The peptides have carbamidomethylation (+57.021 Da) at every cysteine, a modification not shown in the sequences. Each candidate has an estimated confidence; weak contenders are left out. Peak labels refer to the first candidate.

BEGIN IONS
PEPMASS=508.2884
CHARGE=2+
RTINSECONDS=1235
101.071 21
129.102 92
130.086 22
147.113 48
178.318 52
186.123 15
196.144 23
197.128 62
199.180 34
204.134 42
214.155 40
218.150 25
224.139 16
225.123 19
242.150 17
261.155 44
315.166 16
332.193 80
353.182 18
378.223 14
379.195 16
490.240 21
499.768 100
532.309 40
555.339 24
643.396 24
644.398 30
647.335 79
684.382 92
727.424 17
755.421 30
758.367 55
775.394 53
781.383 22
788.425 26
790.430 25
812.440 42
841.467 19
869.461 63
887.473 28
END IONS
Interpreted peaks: 147.113 = y1 +K, 204.134 = y2 +G, 261.155 = y3 +G, 332.193 = y4 +A, 555.339 = b4, 684.382 = b5 +E, 755.421 = b6 +A, 812.440 = b7 +G, 869.461 = b8 +G, 129.102 = y1-H2O, 130.086 = y1-NH3, 186.123 = y2-H2O, 315.166 = y4-NH3, 727.424 = a6, 841.467 = a8
Best hit: RVWLEAGGK
Est. probability: 99%
Also possible: nothing close
PTMs: none | Formula: C46H74N14O12 | Monoisotopic mass: 1014.5611 Da | Error: +1.2 ppm | Intensity explained: 43% | Bond coverage: 5 of 8 | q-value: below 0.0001 | Precursor neutral mass: 1014.562 Da

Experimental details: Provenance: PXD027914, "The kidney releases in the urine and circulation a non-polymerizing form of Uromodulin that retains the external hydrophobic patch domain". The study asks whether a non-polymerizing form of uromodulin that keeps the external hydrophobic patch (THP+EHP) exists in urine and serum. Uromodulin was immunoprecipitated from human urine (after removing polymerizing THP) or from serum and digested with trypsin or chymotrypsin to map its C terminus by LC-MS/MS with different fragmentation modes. Sample conditions: organism: Homo sapiens; method: Orbitrap Fusion Lumos, trypsin digest, EThcD. The sample was digested using trypsin. Ion dissociation was performed by HCD.